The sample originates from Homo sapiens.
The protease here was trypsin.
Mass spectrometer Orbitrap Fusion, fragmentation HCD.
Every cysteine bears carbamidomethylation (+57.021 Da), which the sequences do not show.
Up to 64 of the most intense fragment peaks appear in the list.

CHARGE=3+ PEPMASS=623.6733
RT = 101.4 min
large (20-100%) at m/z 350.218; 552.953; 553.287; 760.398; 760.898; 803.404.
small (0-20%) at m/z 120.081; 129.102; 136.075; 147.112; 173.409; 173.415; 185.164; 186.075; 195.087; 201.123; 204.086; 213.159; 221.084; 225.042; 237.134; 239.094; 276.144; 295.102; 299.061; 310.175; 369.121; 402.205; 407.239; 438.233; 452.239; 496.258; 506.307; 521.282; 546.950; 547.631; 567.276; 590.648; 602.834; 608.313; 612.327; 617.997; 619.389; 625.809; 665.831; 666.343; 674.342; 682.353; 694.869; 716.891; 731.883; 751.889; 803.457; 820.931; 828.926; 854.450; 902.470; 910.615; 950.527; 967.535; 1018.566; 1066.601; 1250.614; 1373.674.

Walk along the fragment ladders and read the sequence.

Precursor m/z 623.6733, charge 3+, neutral mass 1867.998 Da.

y ions, from the C-terminus, starting at water plus a proton (19.018):
y1 147.112: +128.094 = K
y2 310.175: +163.063 = Y
y3 438.233: +128.058 = Q
y4 567.276: +129.043 = E
y5 666.343: +99.067 = V
y6 803.404: +137.061 = H
y7 902.470: +99.066 = V
y? 1250.614: +348.144 = a gap of unknown composition
Step from the final y ion to the whole peptide (MH+): 618.39 = a gap of unknown composition

Take a proton (1.007) as the start and read the b series from the N-terminus:
b2 213.159: +212.152 = maybe L/I + V; order not shown
b3 350.218: +137.059 = H
b4 407.239: +57.021 = G
b5 506.307: +99.068 = V
b6 619.389: +113.082 = L/I
b? 967.535: +348.146 = a gap of unknown composition
b? 1066.601: +99.066 = V

Sequence with mass gaps: {212.152}HGVL{348.146}VHVEQYK. Each L may be isoleucine.

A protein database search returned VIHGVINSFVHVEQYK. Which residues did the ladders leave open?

The gap of 212.152 is VI, calculated 212.152.
The gap of 348.146 is NSF, calculated 348.143.
The whole peptide comes to 1867.994 Da, against 1867.998 measured.

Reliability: secure, 99%
Peak assignments: 120.08 imm(F) | 129.10 y1-H2O | 136.08 imm(Y) | 147.11 y1 | 185.16 a2 | 213.16 b2 | 310.18 y2 | 350.22 b3 | 402.21 y6^2 | 407.24 b4 | 438.23 y3 | 506.31 b5 | 552.95 y14^3 | 553.29 y14^3 isotope | 567.28 y4 | 590.65 y15^3 | 618.00 precursor-NH3^3 | 619.39 b6 | 625.81 y10^2 | 666.34 y5 | 682.35 y11^2 | 731.88 y12^2 | 751.89 y13-NH3^2 | 760.40 y13^2 | 760.90 y13^2 isotope | 803.40 y6 | 828.93 y14^2 | 902.47 y7 | 967.54 b9 | 1066.60 b10 | 1250.61 y10